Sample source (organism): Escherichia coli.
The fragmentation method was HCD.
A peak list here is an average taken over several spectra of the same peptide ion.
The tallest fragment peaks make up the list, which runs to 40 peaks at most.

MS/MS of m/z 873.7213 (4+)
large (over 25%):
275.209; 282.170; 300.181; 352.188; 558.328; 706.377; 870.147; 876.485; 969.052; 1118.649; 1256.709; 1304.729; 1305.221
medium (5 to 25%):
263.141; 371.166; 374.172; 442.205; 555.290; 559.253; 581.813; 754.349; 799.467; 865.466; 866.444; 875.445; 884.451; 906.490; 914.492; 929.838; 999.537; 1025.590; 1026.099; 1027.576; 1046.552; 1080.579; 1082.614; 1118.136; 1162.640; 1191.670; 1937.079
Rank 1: NANAALESLPEFANLPVEELITKLDQLPADKK (high)
Modifications: none; Formula: C156H255N39O51; Theoretical neutral mass: 3490.8559 Da; Matched intensity: 65%; Bonds covered: 15 of 31; Protein's organism: Escherichia coli; Stretches of unproven order: N1-A4, E7-L9, P10-E11, P16-I21, T22-K23, Q26-L27, P28-D30
Fragment ions:
969.052: y17++
1305.221: y23++ 13C
558.328: y5
1304.729: y23++
1118.649: y20++ 13C
870.147: y23+++
275.209: y2
1256.709: y11
1082.614: y19++
1026.099: y18++ 13C
1118.136: y20++
442.205: b5
371.166: b4
1027.576: y9
866.444: b9-H2O
1191.670: y21++
914.492: y8
555.290: b6
884.451: b9
374.172: internal-PEF
754.349: b8-NH3
1937.079: y17
559.253: internal-PEFAN
799.467: y7
1025.590: y18++